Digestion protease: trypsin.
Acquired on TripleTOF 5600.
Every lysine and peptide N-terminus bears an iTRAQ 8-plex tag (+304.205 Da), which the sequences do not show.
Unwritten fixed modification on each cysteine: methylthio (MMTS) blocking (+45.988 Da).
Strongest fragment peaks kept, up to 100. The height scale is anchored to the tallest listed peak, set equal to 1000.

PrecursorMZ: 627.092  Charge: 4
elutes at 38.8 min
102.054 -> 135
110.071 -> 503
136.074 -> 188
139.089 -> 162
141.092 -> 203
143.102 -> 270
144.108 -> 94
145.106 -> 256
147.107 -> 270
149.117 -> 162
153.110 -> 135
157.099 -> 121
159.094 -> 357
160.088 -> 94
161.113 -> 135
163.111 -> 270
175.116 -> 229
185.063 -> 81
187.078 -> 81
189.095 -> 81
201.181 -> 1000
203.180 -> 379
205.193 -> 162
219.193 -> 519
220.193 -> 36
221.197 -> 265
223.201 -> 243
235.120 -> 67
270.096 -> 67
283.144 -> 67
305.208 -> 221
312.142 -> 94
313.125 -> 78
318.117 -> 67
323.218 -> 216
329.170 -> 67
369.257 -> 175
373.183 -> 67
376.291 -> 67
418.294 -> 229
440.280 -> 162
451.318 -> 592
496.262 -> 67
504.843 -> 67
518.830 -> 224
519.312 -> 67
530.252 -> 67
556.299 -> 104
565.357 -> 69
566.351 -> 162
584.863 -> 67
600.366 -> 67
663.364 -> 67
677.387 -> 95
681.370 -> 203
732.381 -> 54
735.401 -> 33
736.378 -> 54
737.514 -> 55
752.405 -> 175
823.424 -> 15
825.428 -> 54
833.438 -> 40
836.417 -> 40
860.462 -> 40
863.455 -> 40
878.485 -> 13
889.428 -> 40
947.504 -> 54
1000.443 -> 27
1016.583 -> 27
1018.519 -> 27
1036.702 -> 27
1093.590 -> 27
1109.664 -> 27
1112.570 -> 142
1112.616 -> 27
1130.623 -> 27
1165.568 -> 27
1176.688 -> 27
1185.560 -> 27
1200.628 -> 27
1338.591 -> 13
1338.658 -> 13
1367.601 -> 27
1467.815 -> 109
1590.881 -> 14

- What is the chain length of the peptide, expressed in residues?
  14 amino acid residues.

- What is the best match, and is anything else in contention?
  KLGEMWNNTAADDK
Confidence: 99%

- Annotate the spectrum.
  immonium E 102.054 | immonium W 159.094 | b1++ 369.257 | y1 451.318 | b4++ 518.830 | y2 566.351 | y3-H2O 663.364 | b6++ 677.387 | y3 681.370 | b1 737.514 | y4 752.405 | b9-NH3++ 833.438 | y9 1338.658 | b7 1467.815

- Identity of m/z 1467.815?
  Assignment for m/z 1467.815: b7, i.e. the first 7 residues (KLGEMWN), charge 1+.